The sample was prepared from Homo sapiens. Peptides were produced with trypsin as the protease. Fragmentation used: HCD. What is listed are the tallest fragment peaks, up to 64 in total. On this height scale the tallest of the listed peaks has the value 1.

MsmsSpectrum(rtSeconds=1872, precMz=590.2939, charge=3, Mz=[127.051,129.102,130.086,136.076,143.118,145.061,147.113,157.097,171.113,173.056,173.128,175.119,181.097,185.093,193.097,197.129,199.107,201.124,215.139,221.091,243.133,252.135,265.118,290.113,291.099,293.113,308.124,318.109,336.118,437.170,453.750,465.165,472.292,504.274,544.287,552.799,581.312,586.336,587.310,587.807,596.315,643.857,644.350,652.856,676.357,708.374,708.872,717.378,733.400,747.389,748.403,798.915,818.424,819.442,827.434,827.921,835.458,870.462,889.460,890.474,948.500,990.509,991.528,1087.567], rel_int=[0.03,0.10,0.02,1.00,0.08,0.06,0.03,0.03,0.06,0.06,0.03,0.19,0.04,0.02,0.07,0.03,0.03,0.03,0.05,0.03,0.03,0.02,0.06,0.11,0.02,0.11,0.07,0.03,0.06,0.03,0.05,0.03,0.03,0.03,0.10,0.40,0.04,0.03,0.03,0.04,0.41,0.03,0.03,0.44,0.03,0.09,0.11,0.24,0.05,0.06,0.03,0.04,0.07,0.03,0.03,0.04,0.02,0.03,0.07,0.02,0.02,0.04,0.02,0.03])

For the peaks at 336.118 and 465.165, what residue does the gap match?
The gap equals 129.047 and corresponds to glutamate (E), which has a residue mass of 129.043.

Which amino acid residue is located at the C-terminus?
That is arginine (R).

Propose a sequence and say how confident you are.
{"N[Deamidated]GYELSPTAAANFTRR": "very high, 99%"}

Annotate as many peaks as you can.
175.12 is y(1) | 835.46 is y(7) | 453.75 is y(8)++ | 504.27 is y(9)++ | 552.80 is y(10)++ | 596.32 is y(11)++ | 652.86 is y(12)++ | 717.38 is y(13)++ | 798.92 is y(14)++ | 173.06 is b(2) | 336.12 is b(3) | 465.17 is b(4) | 676.36 is y(5)-NH3 | 747.39 is y(6)-NH3 | 818.42 is y(7)-NH3 | 889.46 is y(8)-NH3 | 990.51 is y(9)-NH3 | 1087.57 is y(10)-NH3 | 544.29 is y(10)-NH3++ | 587.31 is y(11)-H2O++ | 587.81 is y(11)-NH3++ | 643.86 is y(12)-H2O++ | 644.35 is y(12)-NH3++ | 708.37 is y(13)-H2O++ | 708.87 is y(13)-NH3++ | 318.11 is b(3)-H2O | 145.06 is a(2) | 308.12 is a(3) | 437.17 is a(4) | 157.10 is internal-SP-CO | 171.11 is internal-PT-CO | 173.13 is internal-LS-CO | 181.10 is internal-PT-H2O | 185.09 is internal-SP | 193.10 is internal-GY-CO | 199.11 is internal-PT | 201.12 is internal-LS | 215.14 is internal-EL-CO | 221.09 is internal-GY | 243.13 is internal-EL | 265.12 is internal-YE-CO | 293.11 is internal-YE | 136.08 is imm(Y)

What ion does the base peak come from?
The peak at m/z 136.076 is the ion imm(Y), which here means the immonium ion of tyrosine.

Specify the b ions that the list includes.
b2, b3 and b4.

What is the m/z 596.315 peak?
At m/z 596.315: y(11)++, corresponding to the last 11 residues (SPTAAANFTRR), charge 2+.

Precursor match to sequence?
Theoretical m/z = 590.2919, thus error = +3.3 ppm.